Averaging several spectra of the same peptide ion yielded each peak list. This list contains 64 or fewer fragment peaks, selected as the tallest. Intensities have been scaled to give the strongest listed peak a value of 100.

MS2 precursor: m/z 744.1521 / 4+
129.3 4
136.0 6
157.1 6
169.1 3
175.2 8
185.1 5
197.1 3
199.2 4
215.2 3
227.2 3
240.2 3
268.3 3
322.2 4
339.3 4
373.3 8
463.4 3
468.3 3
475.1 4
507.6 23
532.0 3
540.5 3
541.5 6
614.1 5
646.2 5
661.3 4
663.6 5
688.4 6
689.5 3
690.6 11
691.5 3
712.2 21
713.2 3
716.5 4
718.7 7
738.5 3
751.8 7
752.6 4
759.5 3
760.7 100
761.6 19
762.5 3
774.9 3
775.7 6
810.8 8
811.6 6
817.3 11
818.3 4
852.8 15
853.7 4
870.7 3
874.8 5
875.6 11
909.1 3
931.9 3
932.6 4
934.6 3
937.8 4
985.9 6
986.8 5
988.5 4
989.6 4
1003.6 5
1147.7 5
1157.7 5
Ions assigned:
* 175.2 = y1
* 185.1 = b2
* 373.3 = y3
* 468.3 = b5-H2O
* 507.6 = y14+++
* 712.2 = y13++
* 716.5 = b7
* 760.7 = y14++
* 817.3 = y15++ or b8
* 852.8 = y16++
* 909.1 = y17++
* 932.6 = b9
* 937.8 = y18++
* 1003.6 = b10
* 1157.7 = b12
Match: ALEGDMVTDAPGIALPPVFGAPIRPDVVR, probability 99%
Modified residues: none | Matched intensity: 48% | Backbone bonds with an ion: 11 of 28 | Order not shown by the fragments: A1-L2, E3-V7, T8-D9, A14-L15, P17-D26

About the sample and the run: This one is from Zea mays. How were the ions fragmented? By HCD. Fragment masses are of low resolution, good to about 0.5 m/z.